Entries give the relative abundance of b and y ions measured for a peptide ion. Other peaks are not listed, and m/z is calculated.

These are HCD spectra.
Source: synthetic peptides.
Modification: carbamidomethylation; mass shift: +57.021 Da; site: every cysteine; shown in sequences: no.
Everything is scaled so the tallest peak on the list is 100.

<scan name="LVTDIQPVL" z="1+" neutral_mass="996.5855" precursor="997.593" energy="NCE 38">
<mz>132.10 213.16 231.17 314.21 328.22 429.23 542.32</mz>
<rel_int>2.00 100.00 20.00 17.00 21.00 66.99 7.00</rel_int>
<assignment>"y1" "b2" "y2" "b3" "y3" "b4" "b5"</assignment>
</scan>

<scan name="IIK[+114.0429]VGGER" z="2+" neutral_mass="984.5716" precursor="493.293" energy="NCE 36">
<mz>175.12 227.18 304.16 361.18 380.21 418.20 436.75 469.31 517.27 759.41 872.49</mz>
<rel_int>16.00 6.00 2.00 4.00 7.00 45.00 8.00 7.00 73.00 100.00 24.00</rel_int>
<assignment>"y1" "b2" "y2" "y3" "y6 2+" "y4" "y7 2+" "b3" "y5" "y6" "y7"</assignment>
</scan>

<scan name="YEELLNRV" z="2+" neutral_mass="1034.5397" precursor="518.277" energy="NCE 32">
<mz>118.09 274.19 293.11 388.23 422.16 501.31 535.24 614.40 743.44 872.48</mz>
<rel_int>2.00 3.00 39.99 20.00 14.00 37.01 2.00 37.99 100.00 36.01</rel_int>
<assignment>"y1" "y2" "b2" "y3" "b3" "y4" "b4" "y5" "y6" "y7"</assignment>
</scan>

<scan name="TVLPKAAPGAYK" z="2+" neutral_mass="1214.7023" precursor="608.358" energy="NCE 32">
<mz>147.11 201.12 310.18 314.21 381.21 403.23 411.26 438.23 451.76 508.30 535.29 606.32 610.39 677.36 681.43 805.46 835.50 902.51 906.54 1015.59 1069.60</mz>
<rel_int>13.00 91.02 13.00 8.00 2.00 13.00 1.00 2.00 73.00 27.00 68.99 18.99 2.00 46.00 4.00 22.00 1.00 100.00 5.00 13.00 1.00</rel_int>
<assignment>"y1" "b2" "y2" "b3" "y3" "y8 2+" "b4" "y4" "y9 2+" "y10 2+" "y5" "y6" "b6" "y7" "b7" "y8" "b9" "y9" "b10" "y10" "b11"</assignment>
</scan>

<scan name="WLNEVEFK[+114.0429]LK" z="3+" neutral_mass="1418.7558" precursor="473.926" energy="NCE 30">
<mz>147.11 260.20 300.17 325.21 414.21 502.33 543.26 642.32 649.40 771.37 778.45 877.51 1006.56</mz>
<rel_int>18.99 37.01 24.00 6.00 23.00 50.00 56.98 16.00 100.00 4.00 93.02 10.00 10.00</rel_int>
<assignment>"y1" "y2" "b2" "y4 2+" "b3" "y3" "b4" "b5" "y4" "b6" "y5" "y6" "y7"</assignment>
</scan>

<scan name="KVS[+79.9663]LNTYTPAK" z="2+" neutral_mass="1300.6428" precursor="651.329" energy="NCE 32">
<mz>147.11 218.15 228.17 315.20 416.25 579.31 680.36 723.34 794.40 907.49 987.45 1074.49</mz>
<rel_int>36.01 10.00 23.00 100.00 17.00 5.00 6.00 8.00 15.00 15.00 5.00 11.00</rel_int>
<assignment>"y1" "y2" "b2" "y3" "y4" "y5" "y6" "b6" "y7" "y8" "b8" "y9"</assignment>
</scan>

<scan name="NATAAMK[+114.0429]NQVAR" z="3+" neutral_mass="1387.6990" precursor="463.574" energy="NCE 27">
<mz>175.12 186.09 246.16 287.14 345.22 415.24 429.21 473.28 480.76 516.27 551.79 587.33 602.32 637.84 829.46 960.50 1031.54</mz>
<rel_int>29.00 43.99 62.01 9.00 56.98 18.01 7.00 43.99 56.01 72.02 37.01 100.00 68.02 54.98 47.00 37.01 24.00</rel_int>
<assignment>"y1" "b2" "y2" "b3" "y3" "y6 2+" "b5" "y4" "y7 2+" "y8 2+" "y9 2+" "y5" "y10 2+" "y11 2+" "y6" "y7" "y8"</assignment>
</scan>

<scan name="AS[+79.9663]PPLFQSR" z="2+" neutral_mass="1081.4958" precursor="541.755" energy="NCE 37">
<mz>175.12 262.15 374.21 390.21 422.74 537.28 650.36 747.41 844.47</mz>
<rel_int>4.00 2.00 5.00 3.00 7.00 12.00 12.00 100.00 3.00</rel_int>
<assignment>"y1" "y2" "y6 2+" "y3" "y7 2+" "y4" "y5" "y6" "y7"</assignment>
</scan>

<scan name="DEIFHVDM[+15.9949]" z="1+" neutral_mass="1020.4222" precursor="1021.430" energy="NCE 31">
<mz>166.05 245.08 281.08 358.16 380.15 505.23 517.21 642.29 664.28 741.36 777.36 856.38</mz>
<rel_int>9.00 15.00 3.00 30.00 5.00 11.00 47.00 100.00 20.00 50.98 4.00 25.00</rel_int>
<assignment>"y1" "b2" "y2" "b3" "y3" "b4" "y4" "b5" "y5" "b6" "y6" "b7"</assignment>
</scan>

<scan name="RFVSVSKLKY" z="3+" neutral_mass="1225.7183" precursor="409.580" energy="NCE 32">
<mz>182.08 245.64 276.18 304.18 310.18 319.70 403.25 423.26 459.28 462.28 490.28 523.33 551.36 589.35 638.39 676.38 804.47 917.56</mz>
<rel_int>39.99 3.00 11.00 37.99 32.01 6.00 46.00 14.00 7.00 21.00 100.00 5.00 10.00 18.01 30.00 13.00 15.00 4.00</rel_int>
<assignment>"y1" "b4 2+" "y4 2+" "b2" "y2" "y5 2+" "b3" "y3" "b8 2+" "y8 2+" "b4" "b9 2+" "y4" "b5" "y5" "b6" "b7" "b8"</assignment>
</scan>